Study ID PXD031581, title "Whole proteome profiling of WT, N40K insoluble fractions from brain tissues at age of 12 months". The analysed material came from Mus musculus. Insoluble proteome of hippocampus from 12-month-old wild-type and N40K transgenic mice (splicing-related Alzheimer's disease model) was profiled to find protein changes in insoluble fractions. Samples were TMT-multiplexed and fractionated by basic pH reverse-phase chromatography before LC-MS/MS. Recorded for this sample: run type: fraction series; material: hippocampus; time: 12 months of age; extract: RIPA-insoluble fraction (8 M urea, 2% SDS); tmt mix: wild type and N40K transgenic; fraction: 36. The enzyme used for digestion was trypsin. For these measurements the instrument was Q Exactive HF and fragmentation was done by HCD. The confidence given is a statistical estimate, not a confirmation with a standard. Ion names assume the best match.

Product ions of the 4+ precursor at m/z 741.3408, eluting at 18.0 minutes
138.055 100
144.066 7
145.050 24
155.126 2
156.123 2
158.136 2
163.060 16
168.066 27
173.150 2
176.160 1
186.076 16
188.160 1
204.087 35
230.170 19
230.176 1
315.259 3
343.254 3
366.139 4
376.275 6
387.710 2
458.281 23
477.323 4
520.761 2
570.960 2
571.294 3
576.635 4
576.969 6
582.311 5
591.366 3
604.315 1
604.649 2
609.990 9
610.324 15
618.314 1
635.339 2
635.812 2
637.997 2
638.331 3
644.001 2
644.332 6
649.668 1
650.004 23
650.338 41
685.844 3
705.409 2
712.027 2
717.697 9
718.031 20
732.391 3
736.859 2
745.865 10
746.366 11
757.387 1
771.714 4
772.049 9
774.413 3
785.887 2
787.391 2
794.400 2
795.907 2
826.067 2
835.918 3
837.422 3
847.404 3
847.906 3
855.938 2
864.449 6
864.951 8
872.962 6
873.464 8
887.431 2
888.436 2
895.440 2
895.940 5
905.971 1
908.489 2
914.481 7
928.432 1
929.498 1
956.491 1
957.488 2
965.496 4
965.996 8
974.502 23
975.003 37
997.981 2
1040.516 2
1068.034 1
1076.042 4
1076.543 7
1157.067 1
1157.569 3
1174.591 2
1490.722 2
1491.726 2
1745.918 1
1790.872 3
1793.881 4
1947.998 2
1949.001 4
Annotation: y1 (376.275), y2 (477.323), y3 (591.366), y4 (705.409), b1 (343.254), b2 (458.281), b3 (618.314), b4 (774.413), b4++ (387.710), b6 (1040.516), b6++ (520.761), y8-NH3++ (635.812), b4-NH3 (757.387), a1 (315.259), HexNAc fragment (138.055), HexNAc fragment (144.066), HexNAc-2H2O (168.066), HexNAc-H2O (186.076), HexNAc (204.087), HexHexNAc (366.139), Y0+++ (582.311), Y1+++ (650.004), Y2+++ (717.697), Y3+++ (771.714), Y0++ (872.962), Y1++ (974.502), Y2++ (1076.042), Y3++ (1157.067), Y1 (1947.998), whole tag (230.170), Y1+++ M+1 (650.338), Y2+++ M+1 (718.031), Y3+++ M+1 (772.049), Y0++ M+1 (873.464), Y1++ M+1 (975.003), Y2++ M+1 (1076.543), Y3++ M+1 (1157.569), Y1 M+1 (1949.001)
Assignment: (+229.16)-LDC(+57.02)RHEN(+1216.42)NTK(+229.16) picked at isotope +1
Conf.: highly likely
Also possible: none found
PTMs: a TMT 6/10/11-plex tag on the N-terminus, carbamidomethylation on C3, an N-glycan of composition HexNAc2Hex5 on N7 and a TMT 6/10/11-plex tag on K10 | Matched intensity: 67% | Bonds covered: 8 of 9 | Protein's organism: Mus musculus | Neutral mass: 2961.334 Da (M+1 peak) | Order taken from the database: H5-E6